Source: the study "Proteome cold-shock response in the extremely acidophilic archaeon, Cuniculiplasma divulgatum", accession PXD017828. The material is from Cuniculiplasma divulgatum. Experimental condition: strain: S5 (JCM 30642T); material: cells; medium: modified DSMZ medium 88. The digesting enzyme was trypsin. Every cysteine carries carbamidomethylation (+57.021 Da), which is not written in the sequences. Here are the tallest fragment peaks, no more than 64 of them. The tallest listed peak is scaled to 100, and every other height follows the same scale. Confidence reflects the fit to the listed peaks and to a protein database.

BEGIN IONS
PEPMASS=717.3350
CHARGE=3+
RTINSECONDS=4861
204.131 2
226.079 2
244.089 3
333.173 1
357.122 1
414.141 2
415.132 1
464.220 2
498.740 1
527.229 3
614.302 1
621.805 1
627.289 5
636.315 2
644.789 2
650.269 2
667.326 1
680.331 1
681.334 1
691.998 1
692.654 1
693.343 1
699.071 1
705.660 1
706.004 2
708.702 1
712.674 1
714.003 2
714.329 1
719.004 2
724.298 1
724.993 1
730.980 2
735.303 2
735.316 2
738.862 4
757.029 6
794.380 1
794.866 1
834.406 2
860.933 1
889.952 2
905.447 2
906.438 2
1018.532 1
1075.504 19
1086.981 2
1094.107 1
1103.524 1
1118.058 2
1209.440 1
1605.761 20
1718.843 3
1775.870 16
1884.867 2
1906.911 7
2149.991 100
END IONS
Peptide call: ENMGIESFSHLAQELMEGK, very strong, 99%
Modified residues: none
Elemental formula: C91H144N24O32S2
Share of listed intensity explained: 77%
Protein match: Large ribosomal subunit protein uL30 (rpl30, A0A1N5VX48)
Measured neutral mass: 2148.983 Da
Order not fixed by the main ion series: E1-N2, S7-F8, S9-H10, Q13-L15, G18-K19
Assignments:
2149.991 → precursor
1605.761 → y14
1075.504 → precursor^2+
1775.870 → y16
1906.911 → y17
738.862 → y13^2+
244.089 → b2
1718.843 → y15
527.229 → b5-18
414.141 → b4-18
226.079 → b2-18
905.447 → y8
204.131 → y2
464.220 → y4
834.406 → y7
357.122 → b3-18
333.173 → y3
621.805 → y11^2+
794.380 → y14-18^2+
1018.532 → y9
415.132 → b4-17
714.329 → b13-17^2+
794.866 → y14-17^2+